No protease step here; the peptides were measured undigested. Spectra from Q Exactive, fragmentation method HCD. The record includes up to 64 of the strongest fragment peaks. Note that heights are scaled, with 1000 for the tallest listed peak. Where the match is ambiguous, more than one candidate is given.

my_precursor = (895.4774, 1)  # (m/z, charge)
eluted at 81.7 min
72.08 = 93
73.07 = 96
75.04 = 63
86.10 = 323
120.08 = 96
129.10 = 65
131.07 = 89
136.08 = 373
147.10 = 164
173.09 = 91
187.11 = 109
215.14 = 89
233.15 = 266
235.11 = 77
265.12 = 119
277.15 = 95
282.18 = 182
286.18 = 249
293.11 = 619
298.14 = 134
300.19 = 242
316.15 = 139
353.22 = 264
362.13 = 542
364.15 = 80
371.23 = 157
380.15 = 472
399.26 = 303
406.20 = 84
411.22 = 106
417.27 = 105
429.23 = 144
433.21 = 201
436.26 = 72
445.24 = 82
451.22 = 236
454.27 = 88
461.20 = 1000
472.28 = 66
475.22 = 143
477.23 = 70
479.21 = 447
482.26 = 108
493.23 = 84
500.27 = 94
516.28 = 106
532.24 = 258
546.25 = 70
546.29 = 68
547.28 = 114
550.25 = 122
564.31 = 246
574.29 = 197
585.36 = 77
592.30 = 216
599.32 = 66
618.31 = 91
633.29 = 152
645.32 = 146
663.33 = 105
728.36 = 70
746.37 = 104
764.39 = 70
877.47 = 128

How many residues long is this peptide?
The peptide has 8 residues.

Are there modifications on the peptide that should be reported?
Negative.

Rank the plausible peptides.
{"YESVIATL": "99%"}

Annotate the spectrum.
| m/z | ion |
|---|---|
| 461.20 | b4-H2O |
| 293.11 | b2 |
| 380.15 | b3 |
| 479.21 | b4 |
| 136.08 | Imm-Y |
| 86.10 | Imm-L/I |
| 399.26 | y4-H2O |
| 233.15 | y2 |
| 286.18 | y3-H2O |
| 564.31 | a5 |
| 300.19 | internal-SVI |
| 592.30 | b5 |
| 574.29 | b5-H2O |
| 282.18 | internal-SVI-H2O |
| 371.23 | internal-SVIA |
| 645.32 | b6-H2O |
| 429.23 | internal-ESVI |
| 316.15 | internal-ESV |
| 298.14 | internal-ESV-H2O |
| 877.47 | precursor-H2O |
| 265.12 | a2 |
| 187.11 | internal-SV |
| 417.27 | y4 |
| 663.33 | b6 |
| 746.37 | b7-H2O |
| 72.08 | Imm-V |
| 173.09 | internal-AT |
| 215.14 | y2-H2O |
| 585.36 | y6-H2O |
| 764.39 | b7 |

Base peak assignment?
Assignment for m/z 461.20: b4-H2O, i.e. the first 4 residues (YESV), charge 1+ after loss of water.